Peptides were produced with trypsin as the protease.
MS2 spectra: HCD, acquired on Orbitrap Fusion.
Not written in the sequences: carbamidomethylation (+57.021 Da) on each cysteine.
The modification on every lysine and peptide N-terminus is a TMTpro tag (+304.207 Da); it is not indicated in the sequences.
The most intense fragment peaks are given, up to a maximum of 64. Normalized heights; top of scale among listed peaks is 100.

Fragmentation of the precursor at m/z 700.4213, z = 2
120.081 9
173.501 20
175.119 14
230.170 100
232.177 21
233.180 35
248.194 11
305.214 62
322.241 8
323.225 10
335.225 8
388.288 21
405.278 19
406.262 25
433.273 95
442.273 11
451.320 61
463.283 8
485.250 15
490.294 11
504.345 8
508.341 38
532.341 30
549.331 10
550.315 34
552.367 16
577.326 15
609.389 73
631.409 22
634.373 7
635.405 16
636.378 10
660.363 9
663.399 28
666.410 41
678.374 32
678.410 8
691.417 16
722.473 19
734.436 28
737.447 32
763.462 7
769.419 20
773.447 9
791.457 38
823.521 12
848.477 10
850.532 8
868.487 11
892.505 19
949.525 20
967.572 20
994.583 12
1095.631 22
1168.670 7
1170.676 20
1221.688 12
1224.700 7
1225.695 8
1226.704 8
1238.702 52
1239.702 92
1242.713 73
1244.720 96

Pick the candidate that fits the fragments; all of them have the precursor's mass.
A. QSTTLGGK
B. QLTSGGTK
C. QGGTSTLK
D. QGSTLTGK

Best fit: D
How many b and y ions match? 6 for A, 10 for B, 5 for C and 13 for D.

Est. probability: 99%
Matched peaks:
y1 +K 451.320
y2 +G 508.341
y3 +T 609.389
y4 +L 722.473
y5 +T 823.521
y7 +GS 967.572
b1 +Q 433.273
b2 +G 490.294
b3 +S 577.326
b4 +T 678.374
b5 +L 791.457
b6 +T 892.505
b7 +G 949.525
b4-H2O 660.363
b5-H2O 773.447
a1 405.278
a3 549.331
a5 763.462
precursor-H2O++ 691.417
intact tag 305.214